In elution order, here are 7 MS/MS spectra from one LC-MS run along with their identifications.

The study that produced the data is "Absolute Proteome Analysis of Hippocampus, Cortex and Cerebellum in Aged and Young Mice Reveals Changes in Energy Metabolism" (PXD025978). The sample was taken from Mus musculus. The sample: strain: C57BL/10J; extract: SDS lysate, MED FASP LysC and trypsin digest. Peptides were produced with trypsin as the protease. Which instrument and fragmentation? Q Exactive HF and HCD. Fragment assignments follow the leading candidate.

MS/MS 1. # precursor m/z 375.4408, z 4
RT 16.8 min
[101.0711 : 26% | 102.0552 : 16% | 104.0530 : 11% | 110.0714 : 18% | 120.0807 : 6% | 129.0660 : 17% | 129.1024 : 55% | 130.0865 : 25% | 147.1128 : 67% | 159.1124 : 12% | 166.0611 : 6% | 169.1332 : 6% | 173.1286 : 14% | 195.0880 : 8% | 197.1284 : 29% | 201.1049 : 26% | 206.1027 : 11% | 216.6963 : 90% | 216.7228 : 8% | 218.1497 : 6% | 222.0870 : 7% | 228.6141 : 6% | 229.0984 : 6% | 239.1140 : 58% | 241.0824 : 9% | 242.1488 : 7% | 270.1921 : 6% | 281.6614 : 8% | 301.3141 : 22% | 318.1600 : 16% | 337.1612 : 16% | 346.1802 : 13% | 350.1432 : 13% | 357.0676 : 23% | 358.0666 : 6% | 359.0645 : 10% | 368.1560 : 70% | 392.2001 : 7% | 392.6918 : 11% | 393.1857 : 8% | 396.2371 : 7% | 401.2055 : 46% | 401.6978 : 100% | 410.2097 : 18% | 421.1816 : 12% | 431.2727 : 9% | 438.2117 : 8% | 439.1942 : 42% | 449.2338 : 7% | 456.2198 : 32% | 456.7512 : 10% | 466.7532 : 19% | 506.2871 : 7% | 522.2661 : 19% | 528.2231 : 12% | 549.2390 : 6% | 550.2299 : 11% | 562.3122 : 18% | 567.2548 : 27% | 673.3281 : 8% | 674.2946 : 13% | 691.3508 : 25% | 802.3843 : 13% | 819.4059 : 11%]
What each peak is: 147.1128 -> y1 | 431.2727 -> y3 | 562.3122 -> y4 | 281.6614 -> y4(2+) | 691.3508 -> y5 | 346.1802 -> y5(2+) | 819.4059 -> y6 | 410.2097 -> y6(2+) | 466.7532 -> y7(2+) | 239.1140 -> b2 | 368.1560 -> b3 | 439.1942 -> b4 | 567.2548 -> b5 | 129.1024 -> y1-18 | 130.0865 -> y1-17 | 802.3843 -> y6-17 | 401.2055 -> y6-18(2+) | 401.6978 -> y6-17(2+) | 522.2661 -> y8-17(2+) | 350.1432 -> b3-18 | 421.1816 -> b4-18 | 549.2390 -> b5-18 | 550.2299 -> b5-17 | 242.1488 -> QI internal | 101.0711 -> Q immonium | 102.0552 -> E immonium | 104.0530 -> M immonium | 110.0714 -> H immonium
Best match: THEAQIQEMRQK [99%]
Molecular formula: C61H103N21O21S
Precursor mass error: -1.1 ppm
Source protein: Myosin-9 (Myh9, Q8VDD5)
Order not fixed by the main ion series: T1-H2, R10-Q11

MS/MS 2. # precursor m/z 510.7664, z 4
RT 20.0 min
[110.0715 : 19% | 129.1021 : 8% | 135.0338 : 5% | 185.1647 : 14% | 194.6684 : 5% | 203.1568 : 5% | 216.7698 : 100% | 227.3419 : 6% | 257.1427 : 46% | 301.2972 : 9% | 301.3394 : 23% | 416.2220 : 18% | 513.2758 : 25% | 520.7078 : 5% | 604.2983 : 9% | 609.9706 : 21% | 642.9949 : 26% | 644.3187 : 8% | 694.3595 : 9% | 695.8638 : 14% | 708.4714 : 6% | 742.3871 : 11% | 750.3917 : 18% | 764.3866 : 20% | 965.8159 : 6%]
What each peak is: 416.2220 -> y4 | 513.2758 -> y5 | 257.1427 -> y5(2+) | 764.3866 -> y8 | 609.9706 -> y17(3+) | 642.9949 -> y18(3+) | 742.3871 -> b6 | 695.8638 -> b13(2+) | 185.1647 -> a2 | 110.0715 -> H immonium
Best match: LVEEDRIGRAHGGHPGSPR [90%]
Molecular formula: C85H138N32O27
Precursor mass error: -2.2 ppm
Source protein: Proline-rich transmembrane protein 2 (Prrt2, E9PUL5)
Order not fixed by the main ion series: E3-R6, I7-H11, G16-R19

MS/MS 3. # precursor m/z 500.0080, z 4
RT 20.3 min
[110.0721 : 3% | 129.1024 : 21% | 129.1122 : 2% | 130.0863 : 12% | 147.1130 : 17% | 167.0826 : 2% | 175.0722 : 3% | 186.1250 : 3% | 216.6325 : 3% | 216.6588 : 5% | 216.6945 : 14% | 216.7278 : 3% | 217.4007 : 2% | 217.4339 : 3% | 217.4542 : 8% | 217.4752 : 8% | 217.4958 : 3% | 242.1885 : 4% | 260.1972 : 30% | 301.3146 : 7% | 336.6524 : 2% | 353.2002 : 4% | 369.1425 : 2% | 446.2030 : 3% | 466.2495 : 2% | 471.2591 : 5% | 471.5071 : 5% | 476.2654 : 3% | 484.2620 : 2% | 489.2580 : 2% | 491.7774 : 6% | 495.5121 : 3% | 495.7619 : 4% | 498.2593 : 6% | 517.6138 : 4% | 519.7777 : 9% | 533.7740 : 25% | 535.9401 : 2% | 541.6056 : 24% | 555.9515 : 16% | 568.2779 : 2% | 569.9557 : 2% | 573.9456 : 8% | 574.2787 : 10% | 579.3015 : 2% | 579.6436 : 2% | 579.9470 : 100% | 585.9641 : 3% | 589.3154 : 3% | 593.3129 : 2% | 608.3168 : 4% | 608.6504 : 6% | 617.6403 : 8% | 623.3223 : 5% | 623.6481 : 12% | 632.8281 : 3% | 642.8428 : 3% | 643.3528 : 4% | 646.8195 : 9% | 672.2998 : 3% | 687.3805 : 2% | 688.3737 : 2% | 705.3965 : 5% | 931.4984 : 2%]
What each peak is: 147.1130 -> y1 | 260.1972 -> y2 | 705.3965 -> y6 | 353.2002 -> y6(2+) | 931.4984 -> y8 | 466.2495 -> y8(2+) | 498.2593 -> b10(2+) | 533.7740 -> b11(2+) | 646.8195 -> b13(2+) | 541.6056 -> b16(3+) | 579.9470 -> b17(3+) | 617.6403 -> b18(3+) | 129.1024 -> y1-18 | 130.0863 -> y1-17 | 242.1885 -> y2-18 | 687.3805 -> y6-18 | 688.3737 -> y6-17 | 489.2580 -> b10-18(2+) | 175.0722 -> a2 | 495.5121 -> parent-18(4+) | 495.7619 -> parent-17(4+) | 446.2030 -> SSRD internal | 672.2998 -> PESSRD internal | 129.1122 -> R immonium
Best match: DSGTRRPPGAAPESSRDLK [90%]
Molecular formula: C81H137N29O30
Precursor mass error: -2.9 ppm
Source protein: Uncharacterized protein C6orf47 homolog (D17h6s53e, Q9Z1R4)
Order not fixed by the main ion series: D1-A10, P12-E13, S14-R16

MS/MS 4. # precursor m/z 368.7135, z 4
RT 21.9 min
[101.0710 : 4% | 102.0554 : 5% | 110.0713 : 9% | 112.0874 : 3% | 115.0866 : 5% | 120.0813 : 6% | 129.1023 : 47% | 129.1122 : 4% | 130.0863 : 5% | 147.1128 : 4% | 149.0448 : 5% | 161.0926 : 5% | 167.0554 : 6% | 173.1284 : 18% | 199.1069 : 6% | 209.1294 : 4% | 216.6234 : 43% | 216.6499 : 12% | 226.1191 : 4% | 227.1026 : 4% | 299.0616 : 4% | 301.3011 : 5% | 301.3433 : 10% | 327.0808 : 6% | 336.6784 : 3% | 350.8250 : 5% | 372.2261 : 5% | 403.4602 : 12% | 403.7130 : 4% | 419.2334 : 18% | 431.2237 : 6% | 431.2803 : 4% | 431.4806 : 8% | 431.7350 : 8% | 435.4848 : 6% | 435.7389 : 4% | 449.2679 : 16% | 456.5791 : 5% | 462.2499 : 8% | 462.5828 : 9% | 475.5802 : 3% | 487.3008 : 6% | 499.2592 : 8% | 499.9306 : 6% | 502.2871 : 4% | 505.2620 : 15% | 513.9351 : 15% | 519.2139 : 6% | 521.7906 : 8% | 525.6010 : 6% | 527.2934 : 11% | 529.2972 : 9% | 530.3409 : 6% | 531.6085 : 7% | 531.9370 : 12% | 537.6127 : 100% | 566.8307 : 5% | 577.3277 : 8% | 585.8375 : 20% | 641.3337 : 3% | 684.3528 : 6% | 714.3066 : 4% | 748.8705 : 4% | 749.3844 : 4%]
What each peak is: 147.1128 -> y1 | 530.3409 -> y4 | 529.2972 -> y8(2+) | 585.8375 -> y9(2+) | 129.1023 -> y1-18 | 130.0863 -> y1-17 | 577.3277 -> y9-17(2+) | 161.0926 -> a2 | 101.0710 -> Q immonium | 102.0554 -> E immonium | 112.0874 -> R-17 immonium | 129.1122 -> R immonium
Best match: TSLLRQNEVQRK [90%]
Molecular formula: C61H110N22O20
Precursor mass error: -1.2 ppm
Source protein: UAP56-interacting factor (Fyttd1, Q91Z49)
Order not fixed by the main ion series: T1-L3, R5-E8, V9-R11

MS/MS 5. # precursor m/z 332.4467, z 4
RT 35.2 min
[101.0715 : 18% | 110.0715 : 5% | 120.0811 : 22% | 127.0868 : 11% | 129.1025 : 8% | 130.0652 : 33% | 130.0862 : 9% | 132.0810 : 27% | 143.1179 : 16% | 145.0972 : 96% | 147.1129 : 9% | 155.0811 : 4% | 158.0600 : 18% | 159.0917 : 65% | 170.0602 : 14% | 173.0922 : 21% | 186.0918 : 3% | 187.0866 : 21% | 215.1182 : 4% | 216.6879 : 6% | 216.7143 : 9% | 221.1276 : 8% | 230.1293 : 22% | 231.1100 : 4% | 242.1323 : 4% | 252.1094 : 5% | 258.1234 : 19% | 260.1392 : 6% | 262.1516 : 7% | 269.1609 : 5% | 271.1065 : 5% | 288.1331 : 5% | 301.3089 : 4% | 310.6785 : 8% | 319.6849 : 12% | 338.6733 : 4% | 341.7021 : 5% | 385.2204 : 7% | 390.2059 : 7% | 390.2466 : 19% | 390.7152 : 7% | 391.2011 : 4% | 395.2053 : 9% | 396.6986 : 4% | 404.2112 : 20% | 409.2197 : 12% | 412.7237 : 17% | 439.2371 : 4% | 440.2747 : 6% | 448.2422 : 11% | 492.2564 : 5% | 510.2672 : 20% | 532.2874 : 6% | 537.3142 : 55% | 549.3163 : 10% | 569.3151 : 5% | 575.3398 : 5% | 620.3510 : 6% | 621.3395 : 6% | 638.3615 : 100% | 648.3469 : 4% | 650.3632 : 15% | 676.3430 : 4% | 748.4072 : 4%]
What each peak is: 147.1129 -> y1 | 440.2747 -> y3 | 569.3151 -> y4 | 341.7021 -> y5(2+) | 385.2204 -> b3 | 532.2874 -> b4 | 129.1025 -> y1-18 | 130.0862 -> y1-17 | 127.0868 -> b2-17(2+) | 110.0715 -> H immonium | 120.0811 -> F immonium
Best match: LRDFLLEHRK [90%]
Molecular formula: C60H99N19O15
Precursor mass error: +0.7 ppm
Source protein: Syntaxin-18 (Stx18, Q8VDS8)
Order not fixed by the main ion series: L1-D3, H8-R9

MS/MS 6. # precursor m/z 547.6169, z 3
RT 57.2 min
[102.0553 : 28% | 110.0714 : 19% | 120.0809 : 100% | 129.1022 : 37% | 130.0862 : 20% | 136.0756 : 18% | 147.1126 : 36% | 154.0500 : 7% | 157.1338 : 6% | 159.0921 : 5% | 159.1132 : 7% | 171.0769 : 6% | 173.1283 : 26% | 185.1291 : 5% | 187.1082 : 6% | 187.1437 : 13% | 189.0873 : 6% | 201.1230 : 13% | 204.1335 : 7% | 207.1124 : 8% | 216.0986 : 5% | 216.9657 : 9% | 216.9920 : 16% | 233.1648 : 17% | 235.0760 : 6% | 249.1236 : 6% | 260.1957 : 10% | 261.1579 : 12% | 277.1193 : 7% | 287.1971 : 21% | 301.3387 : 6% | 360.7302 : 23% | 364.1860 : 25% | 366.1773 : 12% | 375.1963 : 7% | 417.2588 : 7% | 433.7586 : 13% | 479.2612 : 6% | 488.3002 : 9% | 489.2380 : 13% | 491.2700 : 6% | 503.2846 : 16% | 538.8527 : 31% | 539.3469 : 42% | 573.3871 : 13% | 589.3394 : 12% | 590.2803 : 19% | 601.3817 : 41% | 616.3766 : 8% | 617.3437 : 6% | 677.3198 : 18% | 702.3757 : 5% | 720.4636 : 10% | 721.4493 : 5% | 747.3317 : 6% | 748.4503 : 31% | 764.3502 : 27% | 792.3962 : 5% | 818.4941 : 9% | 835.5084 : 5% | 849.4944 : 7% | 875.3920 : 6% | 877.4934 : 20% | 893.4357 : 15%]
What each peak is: 147.1126 -> y1 | 375.1963 -> y3 | 489.2380 -> y4 | 590.2803 -> y5 | 677.3198 -> y6 | 764.3502 -> y7 | 261.1579 -> b2 | 417.2588 -> b3 | 488.3002 -> b4 | 601.3817 -> b5 | 748.4503 -> b6 | 877.4934 -> b7 | 129.1022 -> y1-18 | 130.0862 -> y1-17 | 747.3317 -> y7-17 | 875.3920 -> y8-18 | 233.1648 -> a2 | 573.3871 -> a5 | 849.4944 -> a7 | 157.1338 -> AL-28 internal | 171.0769 -> ST-18 internal | 185.1291 -> AL internal | 189.0873 -> ST internal | 216.0986 -> TN internal | 249.1236 -> FE-28 internal | 277.1193 -> FE internal | 102.0553 -> E immonium | 120.0809 -> F immonium
Best match: FIRALFESSTNNNK [99%]
Molecular formula: C72H113N21O23
Precursor mass error: -1.8 ppm
Source protein: Unconventional myosin-VI (Myo6, Q64331)
Order not fixed by the main ion series: F1-I2

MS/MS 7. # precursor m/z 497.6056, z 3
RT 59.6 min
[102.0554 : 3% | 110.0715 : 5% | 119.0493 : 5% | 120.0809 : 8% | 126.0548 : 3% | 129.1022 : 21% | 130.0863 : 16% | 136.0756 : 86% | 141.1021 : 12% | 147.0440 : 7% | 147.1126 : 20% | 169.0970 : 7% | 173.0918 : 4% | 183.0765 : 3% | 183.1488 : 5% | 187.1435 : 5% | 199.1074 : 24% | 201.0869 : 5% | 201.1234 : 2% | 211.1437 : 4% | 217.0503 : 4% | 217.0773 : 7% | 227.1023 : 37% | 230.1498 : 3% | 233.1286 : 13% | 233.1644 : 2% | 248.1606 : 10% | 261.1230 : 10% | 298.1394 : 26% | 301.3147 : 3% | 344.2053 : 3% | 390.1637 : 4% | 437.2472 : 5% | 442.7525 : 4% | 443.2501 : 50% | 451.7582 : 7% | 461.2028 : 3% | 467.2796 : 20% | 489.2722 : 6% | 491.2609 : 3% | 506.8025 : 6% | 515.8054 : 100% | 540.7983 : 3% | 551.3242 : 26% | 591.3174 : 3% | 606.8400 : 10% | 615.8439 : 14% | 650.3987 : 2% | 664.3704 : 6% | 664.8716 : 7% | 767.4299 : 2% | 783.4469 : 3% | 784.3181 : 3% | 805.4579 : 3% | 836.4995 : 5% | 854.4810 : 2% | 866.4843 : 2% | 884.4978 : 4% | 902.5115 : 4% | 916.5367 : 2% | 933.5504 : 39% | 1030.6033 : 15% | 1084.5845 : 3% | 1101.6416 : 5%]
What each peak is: 147.1126 -> y1 | 248.1606 -> y2 | 650.3987 -> y5 | 836.4995 -> y7 | 933.5504 -> y8 | 467.2796 -> y8(2+) | 1030.6033 -> y9 | 515.8054 -> y9(2+) | 1101.6416 -> y10 | 551.3242 -> y10(2+) | 615.8439 -> y11(2+) | 664.3704 -> y12(2+) | 443.2501 -> y12(3+) | 261.1230 -> b2 | 390.1637 -> b3 | 461.2028 -> b4 | 129.1022 -> y1-18 | 130.0863 -> y1-17 | 230.1498 -> y2-18 | 506.8025 -> y9-18(2+) | 606.8400 -> y11-18(2+) | 233.1286 -> a2 | 141.1021 -> AP-28 internal | 169.0970 -> AP internal | 173.0918 -> EA-28 internal | 183.0765 -> EA-18 internal | 199.1074 -> PE-28 internal | 201.0869 -> EA internal | 201.1234 -> VT internal | 227.1023 -> PE internal | 298.1394 -> PEA internal | 102.0554 -> E immonium | 120.0809 -> F immonium | 136.0756 -> Y immonium | 664.8716 -> y12(2+) isotope
Best match: YPEAPPSVRFVTK [99%]
Molecular formula: C70H107N17O19
Precursor mass error: +1.4 ppm
Source protein: Ubiquitin-conjugating enzyme E2 variant 2 (Ube2v2, Q9D2M8)
Order not fixed by the main ion series: S7-V8, R9-V11